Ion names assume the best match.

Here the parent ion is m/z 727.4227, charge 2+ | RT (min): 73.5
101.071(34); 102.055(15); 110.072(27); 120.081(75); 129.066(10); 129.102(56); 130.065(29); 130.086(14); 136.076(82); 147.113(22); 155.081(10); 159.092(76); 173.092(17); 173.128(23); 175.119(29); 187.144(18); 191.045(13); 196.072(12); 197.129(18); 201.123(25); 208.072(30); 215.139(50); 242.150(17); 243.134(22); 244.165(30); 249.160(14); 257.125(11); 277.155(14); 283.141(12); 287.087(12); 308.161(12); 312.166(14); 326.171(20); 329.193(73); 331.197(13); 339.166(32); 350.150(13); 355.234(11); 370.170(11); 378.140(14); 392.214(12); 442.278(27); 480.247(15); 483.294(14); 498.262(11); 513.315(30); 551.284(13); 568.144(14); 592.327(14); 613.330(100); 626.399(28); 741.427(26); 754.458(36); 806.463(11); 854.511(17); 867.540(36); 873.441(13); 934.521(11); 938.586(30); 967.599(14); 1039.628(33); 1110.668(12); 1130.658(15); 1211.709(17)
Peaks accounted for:
* 175.119 = y1
* 329.193 = y3
* 442.278 = y4
* 513.315 = y5
* 626.399 = y6
* 754.458 = y7
* 867.540 = y8
* 938.586 = y9
* 1039.628 = y10
* 1110.668 = y11
* 1211.709 = y12
* 243.134 = b2
* 312.166 = y3-NH3
* 326.171 = b3-H2O
* 498.262 = b5-H2O
* 102.055 = a1
* 215.139 = a2
* 355.234 = internal LQI
* 101.071 = Q immonium
Likeliest peptide: ELTATALQIALPGR
Match confidence: firm, 99%
Alternative assignments: none found
Modifications: none
Calculated mass: 1452.8300 Da
Precursor mass error: +0.6 ppm
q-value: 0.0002
From protein: rRNA biogenesis protein RRP5 (Rrp5, Q9VC94)
Organism: Drosophila melanogaster
Precursor neutral mass: 1452.831 Da
Residues the ladder does not order: E1-L2, P12-G13

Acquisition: The sample was taken from Drosophila melanogaster. Protease for the digest: trypsin. These are HCD spectra acquired on Q Exactive.